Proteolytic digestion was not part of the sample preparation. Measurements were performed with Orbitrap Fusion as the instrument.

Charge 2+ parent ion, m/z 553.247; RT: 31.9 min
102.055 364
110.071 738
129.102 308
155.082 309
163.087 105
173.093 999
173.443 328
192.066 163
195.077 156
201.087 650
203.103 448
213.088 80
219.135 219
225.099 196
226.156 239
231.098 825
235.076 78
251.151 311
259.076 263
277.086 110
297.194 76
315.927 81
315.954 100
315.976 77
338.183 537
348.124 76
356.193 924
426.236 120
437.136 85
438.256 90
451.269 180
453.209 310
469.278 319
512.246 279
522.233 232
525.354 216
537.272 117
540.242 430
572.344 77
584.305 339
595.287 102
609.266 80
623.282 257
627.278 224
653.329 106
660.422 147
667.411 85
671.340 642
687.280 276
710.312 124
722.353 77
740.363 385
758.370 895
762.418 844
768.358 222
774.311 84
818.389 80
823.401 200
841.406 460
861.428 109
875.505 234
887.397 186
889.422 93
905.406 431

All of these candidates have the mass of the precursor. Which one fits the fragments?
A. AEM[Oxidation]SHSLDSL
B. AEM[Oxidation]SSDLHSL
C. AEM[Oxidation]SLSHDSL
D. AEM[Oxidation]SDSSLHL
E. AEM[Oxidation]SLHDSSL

B
The b and y ion matches total 7 for A, 10 for B, 7 for C, 7 for D and 7 for E.

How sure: 0.99
Fragment ions: 102.055 E immonium, 110.071 H immonium, 173.093 a2, 201.087 b2, 219.135 y2, 225.099 int. HS, 235.076 int. M[Oxidation]S, 251.151 int. LH, 259.076 int. EM[Oxidation]-H2O, 277.086 int. EM[Oxidation], 338.183 y3-H2O, 348.124 b3, 356.193 y3, 437.136 int. M[Oxidation]SSD, 451.269 y4-H2O, 453.209 y8^2, 469.278 y4, 584.305 y5, 653.329 y6-H2O, 671.340 y6, 740.363 y7-H2O, 758.370 y7, 841.406 y8-CH4SO, 887.397 y8-H2O, 905.406 y8